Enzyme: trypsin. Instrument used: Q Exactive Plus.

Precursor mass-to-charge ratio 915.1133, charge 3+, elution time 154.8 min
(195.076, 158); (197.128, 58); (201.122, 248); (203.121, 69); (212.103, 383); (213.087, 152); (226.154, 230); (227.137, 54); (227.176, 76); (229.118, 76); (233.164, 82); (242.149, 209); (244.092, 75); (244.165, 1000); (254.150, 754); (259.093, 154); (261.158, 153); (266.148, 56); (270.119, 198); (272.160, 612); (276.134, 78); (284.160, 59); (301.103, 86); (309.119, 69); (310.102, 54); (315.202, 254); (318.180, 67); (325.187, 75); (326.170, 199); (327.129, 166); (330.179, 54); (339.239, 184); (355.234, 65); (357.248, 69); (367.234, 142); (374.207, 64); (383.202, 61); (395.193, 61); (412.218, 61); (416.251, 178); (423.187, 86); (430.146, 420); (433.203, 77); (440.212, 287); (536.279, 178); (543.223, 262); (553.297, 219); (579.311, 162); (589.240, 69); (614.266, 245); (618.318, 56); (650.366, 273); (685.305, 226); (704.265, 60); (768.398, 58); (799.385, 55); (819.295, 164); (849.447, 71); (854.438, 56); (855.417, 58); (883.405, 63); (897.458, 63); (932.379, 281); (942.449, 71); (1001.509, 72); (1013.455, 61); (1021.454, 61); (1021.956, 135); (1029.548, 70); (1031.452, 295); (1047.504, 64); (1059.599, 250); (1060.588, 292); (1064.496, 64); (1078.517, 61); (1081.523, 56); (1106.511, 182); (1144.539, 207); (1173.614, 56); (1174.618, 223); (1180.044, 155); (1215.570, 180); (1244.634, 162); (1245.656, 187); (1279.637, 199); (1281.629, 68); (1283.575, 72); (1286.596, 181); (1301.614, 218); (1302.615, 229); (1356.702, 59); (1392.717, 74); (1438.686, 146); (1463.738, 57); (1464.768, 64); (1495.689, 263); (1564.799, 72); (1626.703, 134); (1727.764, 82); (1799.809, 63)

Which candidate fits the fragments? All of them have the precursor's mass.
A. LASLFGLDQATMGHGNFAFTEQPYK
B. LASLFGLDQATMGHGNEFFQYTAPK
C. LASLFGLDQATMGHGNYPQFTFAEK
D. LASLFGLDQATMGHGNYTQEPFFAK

LASLFGLDQATMGHGNEFFQYTAPK (B). Matched ions (b and y): 8 for A, 14 for B, 8 for C and 8 for D.

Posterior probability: 99%
Fragment matches: {"244.165": "y2", "315.202": "y3", "416.251": "y4", "579.311": "y5", "854.438": "y7", "1001.509": "y8", "1301.614": "y11", "1438.686": "y12", "1495.689": "y13", "1727.764": "y15", "1021.454": "y18++", "1106.511": "y20++", "1180.044": "y21++", "272.160": "b3", "226.154": "y2-H2O", "227.137": "y2-NH3", "254.150": "b3-H2O", "367.234": "b4-H2O", "318.180": "internal-LFG", "1021.956": "y18++ 13C", "1302.615": "y11 13C"}